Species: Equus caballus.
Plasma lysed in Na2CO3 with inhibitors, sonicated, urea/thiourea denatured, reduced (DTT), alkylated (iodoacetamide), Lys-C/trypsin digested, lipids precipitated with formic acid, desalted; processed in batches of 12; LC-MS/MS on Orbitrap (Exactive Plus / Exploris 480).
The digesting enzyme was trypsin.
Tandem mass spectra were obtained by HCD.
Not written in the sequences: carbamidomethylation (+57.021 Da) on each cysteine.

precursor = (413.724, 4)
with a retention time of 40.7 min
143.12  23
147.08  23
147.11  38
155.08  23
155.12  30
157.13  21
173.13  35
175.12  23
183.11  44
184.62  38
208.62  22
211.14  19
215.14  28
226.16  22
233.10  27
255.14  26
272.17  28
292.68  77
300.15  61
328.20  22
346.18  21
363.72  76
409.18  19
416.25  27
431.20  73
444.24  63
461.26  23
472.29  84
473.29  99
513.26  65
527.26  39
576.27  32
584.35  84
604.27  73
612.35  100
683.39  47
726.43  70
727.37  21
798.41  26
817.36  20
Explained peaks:
- 147.11: y1
- 527.26: y4
- 727.37: y6
- 798.41: y7
- 612.35: b6
- 157.13: a2
- 584.35: a6
Likeliest peptide: AIRDGVIEASINHEK
Estimated probability: 90%
Modifications: none; Elemental formula: C70H118N22O24; Explained intensity: 19%; Backbone bonds with an ion: 5 of 14; Taxon: Equus caballus; Observed mass: 1650.867 Da